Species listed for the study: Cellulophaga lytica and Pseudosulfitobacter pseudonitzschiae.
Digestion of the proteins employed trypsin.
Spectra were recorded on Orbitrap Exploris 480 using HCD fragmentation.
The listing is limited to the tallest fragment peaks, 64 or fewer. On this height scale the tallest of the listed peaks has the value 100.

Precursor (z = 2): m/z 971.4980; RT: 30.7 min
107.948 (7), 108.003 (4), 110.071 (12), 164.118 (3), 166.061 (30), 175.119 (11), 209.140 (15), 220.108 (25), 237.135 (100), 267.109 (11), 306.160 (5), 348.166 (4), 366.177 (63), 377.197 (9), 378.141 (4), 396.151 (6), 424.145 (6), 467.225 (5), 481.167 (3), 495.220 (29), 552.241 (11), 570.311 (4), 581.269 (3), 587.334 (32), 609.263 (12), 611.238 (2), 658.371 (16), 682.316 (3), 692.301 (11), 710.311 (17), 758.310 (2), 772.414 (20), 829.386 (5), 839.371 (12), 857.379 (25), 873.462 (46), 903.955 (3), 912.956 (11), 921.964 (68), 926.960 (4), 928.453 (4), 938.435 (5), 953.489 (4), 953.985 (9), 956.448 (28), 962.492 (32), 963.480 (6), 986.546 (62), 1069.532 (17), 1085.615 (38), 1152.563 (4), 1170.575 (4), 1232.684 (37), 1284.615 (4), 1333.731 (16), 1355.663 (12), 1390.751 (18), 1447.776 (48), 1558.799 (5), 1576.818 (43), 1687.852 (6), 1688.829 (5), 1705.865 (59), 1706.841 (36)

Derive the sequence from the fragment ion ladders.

The precursor, m/z 971.4980 with charge state 2+, has neutral mass 1940.981 Da.

y ions, from the C-terminus, starting at water plus a proton (19.018):
y1 175.119: +156.101 = R
y2 306.160: +131.041 = M
y3 377.197: +71.037 = A
y5 587.334: +210.137 = a gap that could be L/I + P
y6 658.371: +71.037 = A
y7 772.414: +114.043 = N
y8 873.462: +101.048 = T
y9 986.546: +113.084 = L/I
y10 1085.615: +99.069 = V
y11 1232.684: +147.069 = F
y12 1333.731: +101.047 = T
y13 1390.751: +57.020 = G
y14 1447.776: +57.025 = G
y15 1576.818: +129.042 = E
y16 1705.865: +129.047 = E
Subtracting the last y ion from MH+: 236.12 = a gap that could be H + V

The b ions, taken from the N-terminus, build up from a proton (1.007):
b2 237.135: +236.128 = a gap that could be H + V
b3 366.177: +129.042 = E
b4 495.220: +129.043 = E
b5 552.241: +57.021 = G
b6 609.263: +57.022 = G
b7 710.311: +101.048 = T
b8 857.379: +147.068 = F
b9 956.448: +99.069 = V
b10 1069.532: +113.084 = L/I
b11 1170.575: +101.043 = T
b12 1284.615: +114.040 = N
b13 1355.663: +71.048 = A

From these steps alone: {236.128}EEGGTFVLTNA{210.137}AMR. I and L are not distinguished.

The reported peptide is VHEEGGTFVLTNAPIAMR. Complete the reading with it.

VH accounts for the 236.128 gap (calc. 236.127).
PI accounts for the 210.137 gap (calc. 210.137).
Peptide mass: 1940.978 Da (calculated).

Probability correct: 99%
Ion assignments: imm(H) (110.07), y1 (175.12), a2 (209.14), b2 (237.14), HE internal (267.11), y2 (306.16), b3-H2O (348.17), b3 (366.18), y3 (377.20), HEE-H2O internal (378.14), HEE internal (396.15), a4 (467.23), b4 (495.22), b5 (552.24), y5-NH3 (570.31), a6 (581.27), y5 (587.33), b6 (609.26), y6 (658.37), a7 (682.32), b7-H2O (692.30), b7 (710.31), y7 (772.41), a8 (829.39), b8-H2O (839.37), b8 (857.38), y8 (873.46), y17-H2O^2 (912.96), y17^2 (921.96), a9 (928.45), b9-H2O (938.44), b9 (956.45), parent-H2O^2 (962.49), y9 (986.55), b10 (1069.53), y10 (1085.62), b11-H2O (1152.56), b11 (1170.58), y11 (1232.68), b12 (1284.62), y12 (1333.73), b13 (1355.66), y13 (1390.75), y14 (1447.78), y15-H2O (1558.80), y15 (1576.82), y16-H2O (1687.85), y16-NH3 (1688.83), y16 (1705.87)